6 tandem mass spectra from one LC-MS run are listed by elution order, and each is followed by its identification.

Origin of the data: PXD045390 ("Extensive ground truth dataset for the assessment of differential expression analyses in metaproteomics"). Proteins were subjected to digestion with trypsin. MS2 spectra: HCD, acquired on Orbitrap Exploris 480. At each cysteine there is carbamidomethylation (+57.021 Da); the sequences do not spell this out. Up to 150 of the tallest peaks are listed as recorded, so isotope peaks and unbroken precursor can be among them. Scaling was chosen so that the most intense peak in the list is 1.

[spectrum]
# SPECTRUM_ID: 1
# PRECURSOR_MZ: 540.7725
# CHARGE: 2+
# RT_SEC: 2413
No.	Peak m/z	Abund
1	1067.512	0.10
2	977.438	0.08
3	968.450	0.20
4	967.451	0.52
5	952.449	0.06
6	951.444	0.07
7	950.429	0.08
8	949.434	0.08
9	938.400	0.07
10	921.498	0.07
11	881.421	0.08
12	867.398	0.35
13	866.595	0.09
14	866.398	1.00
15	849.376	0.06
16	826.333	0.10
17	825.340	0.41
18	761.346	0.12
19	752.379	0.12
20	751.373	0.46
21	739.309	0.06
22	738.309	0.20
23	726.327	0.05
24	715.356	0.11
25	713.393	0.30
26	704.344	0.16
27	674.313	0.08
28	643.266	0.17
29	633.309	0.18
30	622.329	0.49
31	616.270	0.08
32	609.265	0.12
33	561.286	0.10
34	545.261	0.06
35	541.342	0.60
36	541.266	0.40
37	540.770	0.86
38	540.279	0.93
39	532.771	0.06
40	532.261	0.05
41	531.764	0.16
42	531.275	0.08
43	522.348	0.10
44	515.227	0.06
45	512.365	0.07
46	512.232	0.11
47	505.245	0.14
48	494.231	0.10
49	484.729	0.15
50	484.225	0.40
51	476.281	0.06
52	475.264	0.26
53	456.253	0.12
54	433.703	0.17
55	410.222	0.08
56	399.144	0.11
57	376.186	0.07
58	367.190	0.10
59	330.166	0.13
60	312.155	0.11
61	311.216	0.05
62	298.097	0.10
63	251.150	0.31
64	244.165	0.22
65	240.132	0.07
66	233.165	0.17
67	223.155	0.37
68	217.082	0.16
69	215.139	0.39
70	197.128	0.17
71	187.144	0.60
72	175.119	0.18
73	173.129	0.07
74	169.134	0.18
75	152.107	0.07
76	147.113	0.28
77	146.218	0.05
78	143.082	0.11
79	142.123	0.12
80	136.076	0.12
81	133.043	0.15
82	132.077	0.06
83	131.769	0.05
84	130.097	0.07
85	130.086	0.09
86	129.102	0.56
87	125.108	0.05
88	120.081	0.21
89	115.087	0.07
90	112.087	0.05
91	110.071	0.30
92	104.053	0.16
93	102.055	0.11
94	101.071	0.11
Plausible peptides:
* LTDEFGRDK [99%]
Bonds covered: 6 of 8 | Residues whose order the peaks leave open: G6-D8
Marked peaks: 102.055: imm. E; 112.087: imm. R-NH3; 120.081: imm. F; 129.102: y1-H2O; 130.086: y1-NH3; 147.113: y1; 187.144: a2; 197.128: b2-H2O; 215.139: b2; 217.082: int TD; 312.155: b3-H2O; 330.166: b3; 367.190: y6-H2O^2+; 376.186: y6^2+; 433.703: y7^2+; 475.264: y4; 484.225: y8^2+; 484.729: y8^2+ iso1; 531.764: prec-H2O^2+; 532.261: prec-H2O^2+ iso1; 540.770: prec^2+; 622.329: y5; 751.373: y6; 752.379: y6 iso1; 849.376: y7-NH3; 866.398: y7; 867.398: y7 iso1; 949.434: y8-H2O; 950.429: y8-NH3; 967.451: y8; 968.450: y8 iso1
Looks chimeric with: CHTIMNCAQTCPK [z=3] - 244.165: y2; 298.097: b2; 399.144: b3; 505.245: y4; 512.232: b4; 643.266: b5; 704.344: y6

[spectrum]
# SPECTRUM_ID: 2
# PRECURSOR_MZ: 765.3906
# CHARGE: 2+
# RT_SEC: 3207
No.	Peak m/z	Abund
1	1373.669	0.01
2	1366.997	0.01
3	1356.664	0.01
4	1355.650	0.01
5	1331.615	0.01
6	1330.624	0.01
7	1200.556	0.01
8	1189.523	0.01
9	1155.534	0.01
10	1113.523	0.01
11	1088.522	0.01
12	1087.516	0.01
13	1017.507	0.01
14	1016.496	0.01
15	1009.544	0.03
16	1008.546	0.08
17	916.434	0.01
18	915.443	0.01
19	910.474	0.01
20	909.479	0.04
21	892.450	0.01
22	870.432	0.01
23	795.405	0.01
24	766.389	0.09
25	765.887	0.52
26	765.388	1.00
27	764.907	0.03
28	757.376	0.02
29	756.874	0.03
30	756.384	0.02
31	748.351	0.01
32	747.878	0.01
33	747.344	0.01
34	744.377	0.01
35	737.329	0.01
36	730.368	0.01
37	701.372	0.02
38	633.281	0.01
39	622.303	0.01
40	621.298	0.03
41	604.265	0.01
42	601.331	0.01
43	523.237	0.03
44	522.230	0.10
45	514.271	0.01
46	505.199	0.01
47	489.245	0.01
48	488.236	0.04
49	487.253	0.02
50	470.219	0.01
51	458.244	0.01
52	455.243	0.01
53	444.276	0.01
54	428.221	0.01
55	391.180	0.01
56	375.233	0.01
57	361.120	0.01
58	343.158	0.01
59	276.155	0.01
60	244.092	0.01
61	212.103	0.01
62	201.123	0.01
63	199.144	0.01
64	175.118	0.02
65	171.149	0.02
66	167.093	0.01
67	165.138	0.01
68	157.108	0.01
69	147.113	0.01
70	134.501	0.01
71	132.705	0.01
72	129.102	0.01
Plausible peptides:
* RSYDVPPPGGESLR [90%]
Bonds covered: 5 of 13 | Residues whose order the peaks leave open: S2-D4, P6-E11, S12-L13
Marked peaks: 157.108: y1-H2O; 175.118: y1; 201.123: int SL; 212.103: int PGG; 244.092: int GGE; 375.233: y3; 455.243: y9^2+; 487.253: y4-NH3; 505.199: b4-NH3; 522.230: b4; 523.237: b4 iso1; 621.298: b5; 622.303: b5 iso1; 756.384: prec-H2O^2+; 756.874: prec-NH3^2+; 757.376: prec-NH3^2+ iso1; 765.388: prec^2+; 765.887: prec^2+ iso1; 766.389: prec^2+ iso2; 795.405: y8-NH3; 892.450: y9-NH3; 909.479: y9; 1008.546: y10; 1009.544: y10 iso1; 1155.534: b11; 1355.650: b13; 1356.664: b13 iso1; 1373.669: y13

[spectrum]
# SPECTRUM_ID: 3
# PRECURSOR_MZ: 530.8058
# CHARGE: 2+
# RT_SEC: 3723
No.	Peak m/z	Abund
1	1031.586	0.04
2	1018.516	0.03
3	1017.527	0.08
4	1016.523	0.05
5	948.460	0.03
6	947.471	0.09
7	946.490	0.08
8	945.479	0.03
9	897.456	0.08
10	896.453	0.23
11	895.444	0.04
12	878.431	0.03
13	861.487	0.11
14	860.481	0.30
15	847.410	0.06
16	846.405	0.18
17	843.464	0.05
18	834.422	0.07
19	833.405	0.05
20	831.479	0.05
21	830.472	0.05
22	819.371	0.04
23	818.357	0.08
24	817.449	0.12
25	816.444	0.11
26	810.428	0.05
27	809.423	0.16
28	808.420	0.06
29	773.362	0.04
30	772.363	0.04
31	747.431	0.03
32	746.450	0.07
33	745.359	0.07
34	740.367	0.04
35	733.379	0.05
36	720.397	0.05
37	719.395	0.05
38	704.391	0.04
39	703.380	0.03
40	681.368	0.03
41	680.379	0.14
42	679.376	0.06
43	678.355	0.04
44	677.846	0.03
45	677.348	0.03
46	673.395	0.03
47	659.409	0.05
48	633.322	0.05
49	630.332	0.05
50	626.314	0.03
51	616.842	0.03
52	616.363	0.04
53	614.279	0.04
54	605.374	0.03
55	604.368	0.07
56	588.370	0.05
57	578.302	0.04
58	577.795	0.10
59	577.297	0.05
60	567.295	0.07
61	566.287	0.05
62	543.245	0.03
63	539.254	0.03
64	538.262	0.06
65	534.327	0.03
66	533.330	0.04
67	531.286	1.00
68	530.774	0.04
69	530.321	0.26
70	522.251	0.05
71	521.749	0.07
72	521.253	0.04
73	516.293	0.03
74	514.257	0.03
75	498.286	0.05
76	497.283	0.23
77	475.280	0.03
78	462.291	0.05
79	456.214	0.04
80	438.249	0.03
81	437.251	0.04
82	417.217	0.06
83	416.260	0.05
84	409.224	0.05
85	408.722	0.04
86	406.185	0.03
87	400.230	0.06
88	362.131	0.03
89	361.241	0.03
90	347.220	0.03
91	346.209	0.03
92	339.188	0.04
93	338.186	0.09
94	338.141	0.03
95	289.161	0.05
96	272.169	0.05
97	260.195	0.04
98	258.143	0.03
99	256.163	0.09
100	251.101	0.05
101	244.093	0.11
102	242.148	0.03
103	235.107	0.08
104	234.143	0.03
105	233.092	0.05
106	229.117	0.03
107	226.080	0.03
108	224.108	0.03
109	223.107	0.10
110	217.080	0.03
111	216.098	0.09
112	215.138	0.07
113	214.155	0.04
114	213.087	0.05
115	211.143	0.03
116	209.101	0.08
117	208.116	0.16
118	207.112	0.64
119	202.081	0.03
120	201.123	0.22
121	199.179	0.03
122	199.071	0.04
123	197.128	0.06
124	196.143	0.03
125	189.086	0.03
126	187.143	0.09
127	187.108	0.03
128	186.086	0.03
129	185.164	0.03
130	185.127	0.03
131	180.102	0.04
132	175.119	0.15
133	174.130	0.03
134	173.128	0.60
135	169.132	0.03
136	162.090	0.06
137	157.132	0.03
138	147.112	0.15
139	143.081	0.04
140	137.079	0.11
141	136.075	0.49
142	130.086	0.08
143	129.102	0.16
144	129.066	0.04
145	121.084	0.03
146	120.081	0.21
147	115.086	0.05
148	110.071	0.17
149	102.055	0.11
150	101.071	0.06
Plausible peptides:
* SINSALQLSK [99%]
Bonds covered: 5 of 9 | Residues whose order the peaks leave open: S1-I2, N3-S4, L6-L8
Marked peaks: 101.071: imm. Q; 129.102: y1-H2O; 130.086: y1-NH3; 147.112: y1; 173.128: a2; 174.130: a2 iso1; 201.123: b2; 234.143: y2; 588.370: y5; 659.409: y6; 860.481: y8; 861.487: y8 iso1
Looks chimeric with: YSELEVYR [z=2] - 175.119: y1; 251.101: b2; 437.251: y3; 679.376: y5; 808.420: y6; 895.444: y7

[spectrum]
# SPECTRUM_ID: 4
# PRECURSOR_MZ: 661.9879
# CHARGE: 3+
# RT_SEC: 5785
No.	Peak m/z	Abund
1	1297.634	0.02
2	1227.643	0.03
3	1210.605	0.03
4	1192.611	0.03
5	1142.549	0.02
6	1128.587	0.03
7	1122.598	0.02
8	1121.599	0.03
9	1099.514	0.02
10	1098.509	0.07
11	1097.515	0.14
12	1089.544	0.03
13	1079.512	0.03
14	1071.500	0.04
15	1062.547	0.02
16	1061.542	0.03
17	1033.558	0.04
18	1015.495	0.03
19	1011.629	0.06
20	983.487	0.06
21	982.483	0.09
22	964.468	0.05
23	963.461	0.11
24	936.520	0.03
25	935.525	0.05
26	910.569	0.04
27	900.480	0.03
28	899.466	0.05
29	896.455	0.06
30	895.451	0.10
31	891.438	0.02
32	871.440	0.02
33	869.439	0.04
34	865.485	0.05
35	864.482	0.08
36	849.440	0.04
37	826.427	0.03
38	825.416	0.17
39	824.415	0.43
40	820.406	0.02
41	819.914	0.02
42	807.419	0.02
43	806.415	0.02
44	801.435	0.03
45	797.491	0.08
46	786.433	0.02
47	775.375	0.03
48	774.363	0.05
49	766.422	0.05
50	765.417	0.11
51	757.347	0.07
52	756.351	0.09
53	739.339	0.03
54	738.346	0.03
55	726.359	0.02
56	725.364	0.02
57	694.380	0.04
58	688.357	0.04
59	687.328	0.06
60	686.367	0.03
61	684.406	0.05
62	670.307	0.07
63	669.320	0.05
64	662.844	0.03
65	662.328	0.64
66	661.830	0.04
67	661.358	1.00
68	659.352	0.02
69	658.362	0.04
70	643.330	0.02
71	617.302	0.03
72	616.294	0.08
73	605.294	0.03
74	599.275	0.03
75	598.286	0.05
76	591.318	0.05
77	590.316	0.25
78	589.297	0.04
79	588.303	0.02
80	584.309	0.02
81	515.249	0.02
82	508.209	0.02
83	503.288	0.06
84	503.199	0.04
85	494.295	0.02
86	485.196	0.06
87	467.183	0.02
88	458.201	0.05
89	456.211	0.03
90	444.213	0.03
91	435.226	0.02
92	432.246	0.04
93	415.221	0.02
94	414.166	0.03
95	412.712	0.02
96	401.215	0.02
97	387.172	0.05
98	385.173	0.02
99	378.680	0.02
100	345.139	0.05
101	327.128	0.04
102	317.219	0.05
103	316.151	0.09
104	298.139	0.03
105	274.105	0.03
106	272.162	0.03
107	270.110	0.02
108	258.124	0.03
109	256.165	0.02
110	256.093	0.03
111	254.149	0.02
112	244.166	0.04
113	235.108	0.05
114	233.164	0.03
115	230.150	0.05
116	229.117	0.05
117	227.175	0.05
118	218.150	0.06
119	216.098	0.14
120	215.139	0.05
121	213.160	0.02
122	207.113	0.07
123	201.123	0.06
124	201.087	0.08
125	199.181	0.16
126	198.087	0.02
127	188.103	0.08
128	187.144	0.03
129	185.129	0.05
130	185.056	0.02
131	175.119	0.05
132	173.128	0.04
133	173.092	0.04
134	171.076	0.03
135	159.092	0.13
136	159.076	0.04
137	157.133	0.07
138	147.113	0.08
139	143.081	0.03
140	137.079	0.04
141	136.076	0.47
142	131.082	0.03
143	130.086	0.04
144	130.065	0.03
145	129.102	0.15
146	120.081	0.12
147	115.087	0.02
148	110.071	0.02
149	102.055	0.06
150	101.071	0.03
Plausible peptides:
* NTESALASLDSAYASADVAK [99%]
Bonds covered: 14 of 19 | Residues whose order the peaks leave open: N1-T2, S4-L6, Y13-A14, S15-A16
Marked peaks: 102.055: imm. E; 129.102: y1-H2O; 130.086: y1-NH3; 131.082: int SA-CO; 136.076: imm. Y; 137.079: imm. Y iso1; 147.113: y1; 157.133: int AL-CO; 159.076: int SA; 185.129: int AL; 188.103: a2; 198.087: b2-H2O; 201.123: y2-NH3; 207.113: int AY-CO; 216.098: b2; 218.150: y2; 229.117: int LD; 235.108: int AY; 254.149: int SAL-H2O; 256.093: int DSA-H2O; 256.165: int ALA; 272.162: int SAL; 274.105: int DSA; 298.139: int SLD-H2O; 316.151: int SLD; 317.219: y3; 327.128: b3-H2O; 345.139: b3; 412.712: y8^2+; 414.166: b4-H2O; 415.221: y4-NH3; 432.246: y4; 485.196: b5-H2O; 588.303: a6; 590.316: y6; 591.318: y6 iso1; 598.286: b6-H2O; 616.294: b6; 617.302: b6 iso1; 669.320: b7-H2O; 670.307: b7-NH3; 687.328: b7; 756.351: b8-H2O; 774.363: b8; 824.415: y8; 825.416: y8 iso1; 869.439: b9-H2O; 895.451: y9; 896.455: y9 iso1; 982.483: y10; 983.487: y10 iso1; 1071.500: b11-H2O; 1097.515: y11; 1098.509: y11 iso1; 1099.514: y11 iso2; 1210.605: y12; 1297.634: y13

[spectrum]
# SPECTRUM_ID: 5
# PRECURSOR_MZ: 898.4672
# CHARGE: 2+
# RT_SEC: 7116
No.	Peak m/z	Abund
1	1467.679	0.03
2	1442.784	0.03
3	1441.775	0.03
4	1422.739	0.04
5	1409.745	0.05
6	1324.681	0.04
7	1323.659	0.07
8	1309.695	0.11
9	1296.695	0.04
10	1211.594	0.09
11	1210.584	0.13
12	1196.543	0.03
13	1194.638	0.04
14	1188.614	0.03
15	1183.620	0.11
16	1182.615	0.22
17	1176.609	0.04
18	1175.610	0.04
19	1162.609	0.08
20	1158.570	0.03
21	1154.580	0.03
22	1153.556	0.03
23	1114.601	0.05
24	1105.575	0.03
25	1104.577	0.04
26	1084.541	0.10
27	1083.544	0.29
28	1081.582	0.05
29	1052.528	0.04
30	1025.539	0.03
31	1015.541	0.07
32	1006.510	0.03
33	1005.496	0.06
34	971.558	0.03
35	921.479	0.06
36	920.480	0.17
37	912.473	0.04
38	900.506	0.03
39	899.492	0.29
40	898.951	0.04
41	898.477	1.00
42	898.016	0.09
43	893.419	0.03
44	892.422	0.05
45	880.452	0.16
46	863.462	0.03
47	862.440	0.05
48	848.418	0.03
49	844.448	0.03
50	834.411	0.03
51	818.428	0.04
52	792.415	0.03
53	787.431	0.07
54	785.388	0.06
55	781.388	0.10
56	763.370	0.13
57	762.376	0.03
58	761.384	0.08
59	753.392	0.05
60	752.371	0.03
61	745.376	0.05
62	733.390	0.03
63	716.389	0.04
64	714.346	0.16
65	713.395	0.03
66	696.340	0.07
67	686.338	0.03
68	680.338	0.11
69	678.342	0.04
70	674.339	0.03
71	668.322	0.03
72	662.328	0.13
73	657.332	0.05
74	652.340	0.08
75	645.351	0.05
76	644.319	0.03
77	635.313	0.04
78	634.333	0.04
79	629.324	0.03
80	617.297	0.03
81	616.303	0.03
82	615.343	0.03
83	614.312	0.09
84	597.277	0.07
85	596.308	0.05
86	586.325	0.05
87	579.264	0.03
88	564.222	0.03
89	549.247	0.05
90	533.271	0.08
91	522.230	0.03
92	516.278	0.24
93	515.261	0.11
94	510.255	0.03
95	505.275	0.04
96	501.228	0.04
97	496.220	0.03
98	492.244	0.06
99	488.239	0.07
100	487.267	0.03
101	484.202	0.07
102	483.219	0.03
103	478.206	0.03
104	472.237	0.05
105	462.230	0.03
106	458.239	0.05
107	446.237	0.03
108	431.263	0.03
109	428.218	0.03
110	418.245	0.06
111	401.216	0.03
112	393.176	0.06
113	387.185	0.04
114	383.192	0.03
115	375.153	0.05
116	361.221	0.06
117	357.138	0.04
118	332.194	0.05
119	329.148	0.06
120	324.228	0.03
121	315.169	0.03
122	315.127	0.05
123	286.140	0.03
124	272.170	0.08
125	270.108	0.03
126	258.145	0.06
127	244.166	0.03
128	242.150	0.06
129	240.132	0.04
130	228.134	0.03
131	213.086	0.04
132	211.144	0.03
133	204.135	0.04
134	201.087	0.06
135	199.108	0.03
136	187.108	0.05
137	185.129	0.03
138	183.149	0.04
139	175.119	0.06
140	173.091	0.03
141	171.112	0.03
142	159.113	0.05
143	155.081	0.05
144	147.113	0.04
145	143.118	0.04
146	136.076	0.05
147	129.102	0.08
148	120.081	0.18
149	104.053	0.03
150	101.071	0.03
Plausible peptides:
* SVAENIVYGAFDVVQGK [99%]
Bonds covered: 14 of 16 | Residues whose order the peaks leave open: S1-V2, D12-V13
Marked peaks: 101.071: imm. Q; 120.081: imm. F; 129.102: y1-H2O; 136.076: imm. Y; 147.113: y1; 159.113: a2; 187.108: b2; 204.135: y2; 240.132: b3-H2O; 258.145: b3; 315.127: int AEN; 315.169: y3-NH3; 332.194: y3; 387.185: b4; 431.263: y4; 483.219: b5-H2O; 484.202: b5-NH3; 501.228: b5; 533.271: y10-H2O^2+; 596.308: b6-H2O; 597.277: b6-NH3; 614.312: b6; 645.351: y6; 713.395: b7; 761.384: y14-NH3^2+; 792.415: y7; 863.462: y8; 920.480: y9; 921.479: y9 iso1; 1083.544: y10; 1084.541: y10 iso1; 1182.615: y11; 1183.620: y11 iso1; 1409.745: y13
Looks chimeric with: AESALIGTGFDFPLGGSR [z=2] - 175.119: y1; 201.087: b2; 472.237: b5; 1153.556: y11; 1210.584: y12; 1323.659: y13

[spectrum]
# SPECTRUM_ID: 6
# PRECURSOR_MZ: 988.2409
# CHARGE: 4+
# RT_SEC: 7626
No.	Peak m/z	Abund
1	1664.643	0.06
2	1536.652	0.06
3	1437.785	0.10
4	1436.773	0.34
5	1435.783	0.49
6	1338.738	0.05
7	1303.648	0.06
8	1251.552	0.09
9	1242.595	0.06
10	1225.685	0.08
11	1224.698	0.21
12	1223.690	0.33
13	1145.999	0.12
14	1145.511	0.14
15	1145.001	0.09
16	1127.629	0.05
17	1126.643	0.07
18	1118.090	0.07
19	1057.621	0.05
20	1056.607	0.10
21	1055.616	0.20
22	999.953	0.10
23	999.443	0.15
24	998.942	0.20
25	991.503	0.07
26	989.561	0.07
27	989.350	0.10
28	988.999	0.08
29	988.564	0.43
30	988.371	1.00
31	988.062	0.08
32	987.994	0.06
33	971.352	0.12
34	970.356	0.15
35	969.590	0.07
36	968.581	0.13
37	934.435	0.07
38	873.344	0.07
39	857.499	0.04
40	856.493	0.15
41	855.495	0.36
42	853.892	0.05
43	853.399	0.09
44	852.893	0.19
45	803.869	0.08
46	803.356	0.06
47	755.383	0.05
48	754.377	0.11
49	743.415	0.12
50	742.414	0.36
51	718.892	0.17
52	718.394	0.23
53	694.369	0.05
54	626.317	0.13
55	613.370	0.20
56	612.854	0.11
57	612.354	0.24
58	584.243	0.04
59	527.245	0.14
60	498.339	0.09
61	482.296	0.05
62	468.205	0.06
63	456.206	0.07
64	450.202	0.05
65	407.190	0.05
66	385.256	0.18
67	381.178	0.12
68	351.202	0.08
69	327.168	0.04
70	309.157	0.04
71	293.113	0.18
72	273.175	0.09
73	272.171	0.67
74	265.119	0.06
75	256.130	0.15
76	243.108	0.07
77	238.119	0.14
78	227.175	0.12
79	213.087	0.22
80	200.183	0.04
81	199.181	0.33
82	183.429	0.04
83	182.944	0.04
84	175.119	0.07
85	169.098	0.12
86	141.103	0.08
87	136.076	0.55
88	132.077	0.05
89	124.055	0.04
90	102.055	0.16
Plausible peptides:
* LIPASAEAVQAEDAEHAGAVYEYEPDPASILEDLIPR [90%]
Bonds covered: 15 of 36 | Residues whose order the peaks leave open: P3-S5, A6-E24
Marked peaks: 102.055: imm. E; 136.076: imm. Y; 141.103: int PA-CO; 169.098: int PA; 175.119: y1; 199.181: a2; 200.183: a2 iso1; 213.087: int PD; 227.175: b2; 238.119: int PAS-H2O; 256.130: int PAS; 265.119: int YE-CO; 272.171: y2; 273.175: y2 iso1; 293.113: int YE; 327.168: int PASA; 381.178: int PDPA; 385.256: y3; 456.206: int PASAE; 482.296: b5; 498.339: y4; 527.245: int PASAEA; 612.354: y11^2+; 612.854: y11^2+ iso1; 613.370: y5; 718.394: y13^2+; 718.892: y13^2+ iso1; 742.414: y6; 743.415: y6 iso1; 855.495: y7; 856.493: y7 iso1; 857.499: y7 iso2; 968.581: y8; 969.590: y8 iso1; 1055.616: y9; 1126.643: y10; 1223.690: y11; 1224.698: y11 iso1; 1338.738: y12; 1435.783: y13